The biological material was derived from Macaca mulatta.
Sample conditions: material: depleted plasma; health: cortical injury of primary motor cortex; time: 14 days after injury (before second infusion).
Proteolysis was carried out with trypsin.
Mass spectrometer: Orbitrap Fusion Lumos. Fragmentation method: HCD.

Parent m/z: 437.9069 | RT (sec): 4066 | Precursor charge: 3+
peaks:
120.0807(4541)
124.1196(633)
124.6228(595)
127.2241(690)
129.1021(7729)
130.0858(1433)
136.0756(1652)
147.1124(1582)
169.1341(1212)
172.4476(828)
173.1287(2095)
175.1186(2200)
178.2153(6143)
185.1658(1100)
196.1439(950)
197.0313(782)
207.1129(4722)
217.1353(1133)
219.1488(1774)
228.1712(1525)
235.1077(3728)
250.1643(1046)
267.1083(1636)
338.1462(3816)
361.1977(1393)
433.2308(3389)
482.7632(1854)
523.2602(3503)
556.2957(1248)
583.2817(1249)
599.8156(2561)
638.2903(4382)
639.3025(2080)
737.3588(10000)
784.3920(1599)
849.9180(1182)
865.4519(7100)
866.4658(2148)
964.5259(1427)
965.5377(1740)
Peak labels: {"y1 +R": 175.1186, "y4 +SNF": 523.2602, "y5 +D": 638.2903, "y6 +V": 737.3588, "y7 +K": 865.4519, "y7^2": 433.2308, "y8 +V": 964.5259, "y8^2": 482.7632, "y9^2 +F": 556.2957, "y10^2 +S": 599.8156, "a2": 173.1287, "int(SF-CO)": 207.1129, "int(VK)": 228.1712, "int(SF)": 235.1077, "imm(F)": 120.0807, "y8+i": 965.5377}
Possible sequences:
* LSFVKVDSNFR, 99%